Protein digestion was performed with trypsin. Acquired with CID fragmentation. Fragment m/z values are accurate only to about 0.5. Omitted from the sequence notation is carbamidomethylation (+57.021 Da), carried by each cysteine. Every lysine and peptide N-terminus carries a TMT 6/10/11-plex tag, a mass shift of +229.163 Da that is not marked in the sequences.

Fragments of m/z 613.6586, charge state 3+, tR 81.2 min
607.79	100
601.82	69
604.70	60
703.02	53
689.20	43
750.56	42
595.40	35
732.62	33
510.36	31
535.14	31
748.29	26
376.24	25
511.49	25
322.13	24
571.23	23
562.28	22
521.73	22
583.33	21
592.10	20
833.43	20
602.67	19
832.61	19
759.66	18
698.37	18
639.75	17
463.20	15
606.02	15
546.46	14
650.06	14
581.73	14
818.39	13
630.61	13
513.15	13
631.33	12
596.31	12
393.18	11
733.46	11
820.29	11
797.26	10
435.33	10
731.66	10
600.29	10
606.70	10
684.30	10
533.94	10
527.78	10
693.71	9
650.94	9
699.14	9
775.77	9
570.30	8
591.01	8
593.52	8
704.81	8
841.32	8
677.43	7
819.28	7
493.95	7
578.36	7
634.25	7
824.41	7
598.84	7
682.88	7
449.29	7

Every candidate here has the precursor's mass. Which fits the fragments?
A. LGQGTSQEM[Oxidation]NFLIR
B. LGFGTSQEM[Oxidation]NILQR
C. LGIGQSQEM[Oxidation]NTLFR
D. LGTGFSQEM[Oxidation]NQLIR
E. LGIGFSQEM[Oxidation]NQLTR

Candidate C. How many b and y ions match? 1 for A, 2 for B, 9 for C, 1 for D and 3 for E.

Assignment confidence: secure
Fragment assignments: y(2) at 322.13, y(3) at 435.33, b(8)++ at 521.73, y(8)++ at 527.78, b(4) at 570.30, y(9)++ at 571.23, b(9)++ at 595.40, precursor-H2O+++ at 607.79, b(5) at 698.37, b(11)++ at 703.02, b(12)-H2O++ at 750.56, b(12)++ at 759.66, y(6) at 797.26